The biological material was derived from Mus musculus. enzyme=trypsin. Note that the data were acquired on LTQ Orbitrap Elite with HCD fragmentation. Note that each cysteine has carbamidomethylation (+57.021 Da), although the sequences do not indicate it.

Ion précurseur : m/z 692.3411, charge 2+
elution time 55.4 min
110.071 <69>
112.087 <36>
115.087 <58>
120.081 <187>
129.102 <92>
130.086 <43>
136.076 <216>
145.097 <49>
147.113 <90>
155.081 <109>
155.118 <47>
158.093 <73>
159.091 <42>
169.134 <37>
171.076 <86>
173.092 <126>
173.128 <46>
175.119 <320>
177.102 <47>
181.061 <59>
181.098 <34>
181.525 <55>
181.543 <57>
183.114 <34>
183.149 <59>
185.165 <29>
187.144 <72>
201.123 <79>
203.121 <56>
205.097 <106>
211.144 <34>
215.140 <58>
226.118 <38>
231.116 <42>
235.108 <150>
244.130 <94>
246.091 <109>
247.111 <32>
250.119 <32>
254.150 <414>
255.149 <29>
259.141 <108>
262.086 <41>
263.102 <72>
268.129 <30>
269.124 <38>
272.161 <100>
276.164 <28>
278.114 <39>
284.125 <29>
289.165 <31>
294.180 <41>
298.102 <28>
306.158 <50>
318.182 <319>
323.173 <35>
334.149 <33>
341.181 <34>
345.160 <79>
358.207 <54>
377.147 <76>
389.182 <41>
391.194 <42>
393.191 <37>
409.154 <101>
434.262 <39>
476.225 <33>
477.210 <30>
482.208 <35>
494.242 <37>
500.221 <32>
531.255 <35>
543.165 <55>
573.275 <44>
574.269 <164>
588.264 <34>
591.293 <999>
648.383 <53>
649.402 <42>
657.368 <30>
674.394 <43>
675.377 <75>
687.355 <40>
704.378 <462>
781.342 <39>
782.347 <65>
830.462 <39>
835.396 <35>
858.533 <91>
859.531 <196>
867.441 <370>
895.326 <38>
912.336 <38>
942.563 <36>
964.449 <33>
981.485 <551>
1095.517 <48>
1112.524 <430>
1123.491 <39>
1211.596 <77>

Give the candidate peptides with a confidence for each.
ATVMNYLPTSMR
Certainty: 0.99
Runners-up: none found

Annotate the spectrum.
* 112.087 = imm(R-NH3)
* 136.076 = imm(Y)
* 145.097 = a(2)
* 155.081 = b(2)-H2O
* 158.093 = y(1)-NH3
* 173.092 = b(2)
* 173.128 = internal TV-CO
* 175.119 = y(1)
* 183.114 = internal TV-H2O
* 183.149 = internal LP-CO
* 201.123 = internal TV
* 203.121 = internal VM-CO
* 211.144 = internal LP
* 231.116 = internal VM
* 246.091 = internal MN
* 250.119 = internal NY-CO
* 254.150 = b(3)-H2O
* 272.161 = b(3)
* 278.114 = internal NY
* 306.158 = y(2)
* 345.160 = internal VMN
* 393.191 = y(3)
* 409.154 = internal MNY
* 476.225 = y(4)-H2O
* 477.210 = y(4)-NH3
* 494.242 = y(4)
* 500.221 = b(5)-NH3
* 574.269 = y(5)-NH3
* 591.293 = y(5)
* 687.355 = y(6)-NH3
* 704.378 = y(6)
* 867.441 = y(7)
* 964.449 = y(8)-NH3
* 981.485 = y(8)
* 1112.524 = y(9)
* 1211.596 = y(10)